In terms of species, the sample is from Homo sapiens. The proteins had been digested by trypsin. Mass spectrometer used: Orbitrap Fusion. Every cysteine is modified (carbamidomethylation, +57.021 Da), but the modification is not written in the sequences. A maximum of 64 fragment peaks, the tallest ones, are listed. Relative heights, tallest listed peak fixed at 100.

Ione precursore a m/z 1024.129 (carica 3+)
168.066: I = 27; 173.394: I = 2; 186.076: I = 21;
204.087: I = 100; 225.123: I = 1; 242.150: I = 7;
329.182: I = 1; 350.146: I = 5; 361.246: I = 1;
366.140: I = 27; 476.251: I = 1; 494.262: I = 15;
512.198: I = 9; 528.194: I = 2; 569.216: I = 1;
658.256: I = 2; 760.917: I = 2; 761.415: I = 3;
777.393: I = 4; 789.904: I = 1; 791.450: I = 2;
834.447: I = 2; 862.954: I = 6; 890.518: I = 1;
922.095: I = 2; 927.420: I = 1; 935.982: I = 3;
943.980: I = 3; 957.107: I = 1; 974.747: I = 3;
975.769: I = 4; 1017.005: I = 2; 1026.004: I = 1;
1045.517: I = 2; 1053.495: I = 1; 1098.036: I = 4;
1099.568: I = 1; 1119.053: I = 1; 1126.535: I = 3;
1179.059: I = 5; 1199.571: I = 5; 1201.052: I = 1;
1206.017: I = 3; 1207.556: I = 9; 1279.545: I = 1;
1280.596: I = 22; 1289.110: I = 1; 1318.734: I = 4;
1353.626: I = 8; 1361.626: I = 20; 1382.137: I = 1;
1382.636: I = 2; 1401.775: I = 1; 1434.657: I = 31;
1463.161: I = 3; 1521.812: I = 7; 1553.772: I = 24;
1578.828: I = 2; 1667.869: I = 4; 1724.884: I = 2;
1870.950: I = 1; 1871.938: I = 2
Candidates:
1. KWNVTSLETLK carrying about 1752 Da of N-glycan of unsettled composition (confidence 90%)
Interpreted peaks: 168.066 oxonium HexNAc-2H2O; 186.076 oxonium HexNAc-H2O; 204.087 oxonium HexNAc; 361.246 y3; 366.140 oxonium HexHexNAc; 494.262 y9-17(2+); 528.194 oxonium Hex2HexNAc; 761.415 Y1(2+); 791.450 y7; 862.954 Y2(2+); 890.518 y8; 943.980 Y3(2+); 1318.734 Y0; 1521.812 Y1; 1724.884 Y2